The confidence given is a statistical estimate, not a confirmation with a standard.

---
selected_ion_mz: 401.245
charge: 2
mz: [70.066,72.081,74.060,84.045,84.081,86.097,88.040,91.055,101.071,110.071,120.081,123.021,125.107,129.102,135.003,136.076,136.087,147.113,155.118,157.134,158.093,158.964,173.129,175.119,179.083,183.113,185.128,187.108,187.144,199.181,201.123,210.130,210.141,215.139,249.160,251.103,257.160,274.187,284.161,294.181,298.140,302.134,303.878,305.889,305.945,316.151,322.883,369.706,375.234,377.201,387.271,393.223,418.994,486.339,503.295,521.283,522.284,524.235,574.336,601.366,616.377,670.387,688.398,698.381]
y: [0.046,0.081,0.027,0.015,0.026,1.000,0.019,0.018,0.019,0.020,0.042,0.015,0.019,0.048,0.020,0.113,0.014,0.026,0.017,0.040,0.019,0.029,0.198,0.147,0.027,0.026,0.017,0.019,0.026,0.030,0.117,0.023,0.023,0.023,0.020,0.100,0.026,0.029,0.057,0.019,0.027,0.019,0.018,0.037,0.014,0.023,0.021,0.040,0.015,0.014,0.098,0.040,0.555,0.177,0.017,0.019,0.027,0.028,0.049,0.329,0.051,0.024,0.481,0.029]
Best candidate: LSDVLVR (almost certain)
Modified residues: none
Molecular formula: C35H64N10O11
Theoretical neutral mass: 800.4756 Da
Matched intensity: 60%
Protein: NADH-quinone oxidoreductase subunit B (nuoB, A0A060HIR2)
Residues: 20-26
Protein's organism: Nitrososphaera viennensis
Residues whose order the peaks leave open: none
Peak assignments: 72.08 (imm V), 86.10 (imm L/I), 88.04 (imm D), 158.09 (y1-NH3+), 173.13 (a2+), 175.12 (y1+), 183.11 (b2-H2O+), 201.12 (b2+), 257.16 (y2-NH3+), 274.19 (y2+), 298.14 (b3-H2O+), 302.13 (int. SDV), 316.15 (b3+), 387.27 (y3+), 486.34 (y4+), 601.37 (y5+), 670.39 (y6-H2O+), 688.40 (y6+)

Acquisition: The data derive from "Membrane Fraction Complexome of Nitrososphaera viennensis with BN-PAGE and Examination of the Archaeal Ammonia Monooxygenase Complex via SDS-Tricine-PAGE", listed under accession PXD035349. Taxonomy: Nitrososphaera viennensis EN76. Conditions of this sample: strain: EN76; material: membrane fraction; medium: freshwater medium with ammonium chloride and pyruvate; setting: continuous bioreactor culture; extract: n-dodecyl-beta-D-maltoside solubilised membrane proteins, gel bands. Protease: trypsin. Acquisition was done on Q Exactive HF. Fragment peaks have been charge-reduced to 1+ wherever their charge could be determined.